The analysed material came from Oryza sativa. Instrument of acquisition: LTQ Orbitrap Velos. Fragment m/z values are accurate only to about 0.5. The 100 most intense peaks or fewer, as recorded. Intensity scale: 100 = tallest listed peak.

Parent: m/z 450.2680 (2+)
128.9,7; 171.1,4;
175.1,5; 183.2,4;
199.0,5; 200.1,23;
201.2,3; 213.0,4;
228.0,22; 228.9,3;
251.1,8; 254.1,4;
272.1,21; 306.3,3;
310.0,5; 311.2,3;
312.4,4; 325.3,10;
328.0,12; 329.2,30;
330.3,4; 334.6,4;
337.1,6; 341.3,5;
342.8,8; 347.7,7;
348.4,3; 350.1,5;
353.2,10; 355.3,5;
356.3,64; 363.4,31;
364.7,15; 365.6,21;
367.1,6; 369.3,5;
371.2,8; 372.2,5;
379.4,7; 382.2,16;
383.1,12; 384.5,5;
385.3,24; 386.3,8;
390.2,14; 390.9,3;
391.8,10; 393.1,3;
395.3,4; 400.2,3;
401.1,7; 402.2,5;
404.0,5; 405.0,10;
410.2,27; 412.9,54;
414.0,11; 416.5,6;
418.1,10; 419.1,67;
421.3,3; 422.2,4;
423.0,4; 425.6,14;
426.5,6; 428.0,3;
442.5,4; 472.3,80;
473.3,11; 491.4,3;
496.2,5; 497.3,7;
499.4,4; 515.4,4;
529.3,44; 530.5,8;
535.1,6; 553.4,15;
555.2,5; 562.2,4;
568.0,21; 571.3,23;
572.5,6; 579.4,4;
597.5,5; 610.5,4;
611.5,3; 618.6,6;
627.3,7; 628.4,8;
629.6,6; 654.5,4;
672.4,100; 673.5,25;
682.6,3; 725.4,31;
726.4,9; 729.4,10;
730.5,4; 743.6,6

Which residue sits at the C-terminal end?
Arginine (R)

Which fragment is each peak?
175.1 y1; 672.4 y6; 228.0 b2; 555.2 b6; 725.4 b7; 363.4 b7++; 200.1 a2; 673.5 y6 isotope; 726.4 b7 isotope

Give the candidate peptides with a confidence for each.
RAGQAAK[Acetyl]R [0.85]; or something unlisted [0.15]